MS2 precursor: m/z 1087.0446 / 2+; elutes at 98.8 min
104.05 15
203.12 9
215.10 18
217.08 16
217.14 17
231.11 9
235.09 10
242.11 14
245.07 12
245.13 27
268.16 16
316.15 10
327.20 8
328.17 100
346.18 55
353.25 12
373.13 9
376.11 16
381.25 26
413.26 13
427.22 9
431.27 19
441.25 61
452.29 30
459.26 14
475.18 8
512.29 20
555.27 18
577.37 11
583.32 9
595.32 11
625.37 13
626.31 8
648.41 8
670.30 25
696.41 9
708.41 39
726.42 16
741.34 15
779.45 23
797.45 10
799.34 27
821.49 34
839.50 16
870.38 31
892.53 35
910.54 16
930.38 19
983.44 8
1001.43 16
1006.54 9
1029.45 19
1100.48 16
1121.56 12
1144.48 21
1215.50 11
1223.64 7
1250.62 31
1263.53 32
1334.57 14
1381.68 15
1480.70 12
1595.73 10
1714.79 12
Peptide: MLTIPGLIAPSELQDEMVDT, 90%
Formula: C94H157N21O33S2; Share of listed intensity explained: 63%; Cleavages seen: 7 of 19; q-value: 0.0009; Neutral mass: 2172.075 Da
Labelled peaks:
328.17,b(3)-H2O
441.25,b(4)-H2O
346.18,b(3)
708.41,b(7)-H2O
892.53,b(9)-H2O
821.49,b(8)-H2O
1263.53,y(11)
452.29,int. PGLIA
245.13,b(2)
381.25,int. IPGL
670.30,int. PSELQD
431.27,a(4)
555.27,int. PSELQ
215.10,int. VD
217.14,a(2)
376.11,int. DEM
217.08,y(2)-H2O
268.16,int. IPG
839.50,b(8)
726.42,b(7)
910.54,b(9)
104.05,imm M
459.26,b(4)
1334.57,y(12)
245.07,int. DE
595.32,b(6)-H2O
316.15,y(3)-H2O
235.09,y(2)
231.11,int. MV
427.22,int. PSEL
203.12,int. MV-CO
373.13,int. QDE
475.18,int. DEMV

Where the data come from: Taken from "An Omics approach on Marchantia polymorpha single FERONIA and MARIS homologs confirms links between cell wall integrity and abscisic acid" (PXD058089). The biological source of the sample is Marchantia polymorpha. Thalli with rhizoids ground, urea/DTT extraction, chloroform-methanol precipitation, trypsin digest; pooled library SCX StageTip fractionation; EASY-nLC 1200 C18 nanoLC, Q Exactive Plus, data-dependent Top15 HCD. Sample details: run type: fraction series; material: thallus with rhizoids; pooled conditions: Tak-1, Tak-2, Mpfer-1, Mpmri-1; extract: strong cation exchange fractionation; fraction: SCX fraction 5. The sample was digested using trypsin. Acquired on Q Exactive Plus with HCD.